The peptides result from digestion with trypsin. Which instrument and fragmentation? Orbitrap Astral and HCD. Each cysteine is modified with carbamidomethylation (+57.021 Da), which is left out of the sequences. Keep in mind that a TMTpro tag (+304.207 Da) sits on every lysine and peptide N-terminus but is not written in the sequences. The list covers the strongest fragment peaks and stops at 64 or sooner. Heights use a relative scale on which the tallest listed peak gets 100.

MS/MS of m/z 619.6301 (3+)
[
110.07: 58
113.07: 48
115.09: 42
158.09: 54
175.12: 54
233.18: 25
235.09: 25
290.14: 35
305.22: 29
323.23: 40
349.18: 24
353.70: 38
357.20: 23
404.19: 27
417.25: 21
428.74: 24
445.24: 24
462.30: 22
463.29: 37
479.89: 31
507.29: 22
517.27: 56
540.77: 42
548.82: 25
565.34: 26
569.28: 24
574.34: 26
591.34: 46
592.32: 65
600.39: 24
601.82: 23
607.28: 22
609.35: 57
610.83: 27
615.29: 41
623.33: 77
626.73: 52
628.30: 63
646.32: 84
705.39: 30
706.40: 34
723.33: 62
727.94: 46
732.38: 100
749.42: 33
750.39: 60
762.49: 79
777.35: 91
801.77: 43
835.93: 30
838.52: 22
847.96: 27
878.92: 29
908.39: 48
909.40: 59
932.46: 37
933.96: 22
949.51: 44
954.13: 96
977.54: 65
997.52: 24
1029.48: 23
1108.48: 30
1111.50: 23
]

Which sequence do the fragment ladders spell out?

The neutral mass of the precursor (m/z 619.6301, 3+) is 1855.868 Da.

y fragments, read from the C-terminus, starting with one water and one proton (19.018):
y1 175.12: +156.10 = R
y2 290.14: +115.02 = D
y3 404.19: +114.05 = N
y4 517.27: +113.08 = L/I
y5 646.32: +129.05 = E
y6 777.35: +131.03 = M
y7 908.39: +131.04 = M
y9 1108.48: +200.09 = a gap (could be A + E, in either order)
Gap between the last y ion and the whole peptide (MH+): 748.40 = an open gap

b series, N-terminal residue first, counted from a proton (1.007):
b2 463.29: +462.28 = a gap (could be A + S, or G + T, after taking off the terminal +304.21, in either order)
b3 592.32: +129.03 = E
b4 749.42: +157.10 = R(+0.98)
b6 949.51: +200.09 = a gap (could be A + E, in either order)

These steps get as far as [462.28 Da]ER[+0.9840][200.09 Da]MMELNDR, leaving the gaps open. L = Leu or Ile.

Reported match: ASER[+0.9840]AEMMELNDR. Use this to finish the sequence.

Gap 462.28 -> [+304.2071]-AS (462.276)
Gap 200.09 -> AE (200.080)
Its calculated mass is 1855.873 Da, and the precursor gives 1855.868.

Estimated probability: 0.85
Peak assignments: 175.12 is y(1); 290.14 is y(2); 404.19 is y(3); 517.27 is y(4); 646.32 is y(5); 777.35 is y(6); 908.39 is y(7); 1108.48 is y(9); 463.29 is b(2); 592.32 is b(3); 749.42 is b(4); 949.51 is b(6); 540.77 is b(7)(2+); 158.09 is y(1)-NH3; 628.30 is y(5)-H2O; 732.38 is b(4)-NH3; 932.46 is b(6)-NH3; 305.22 is cleaved tag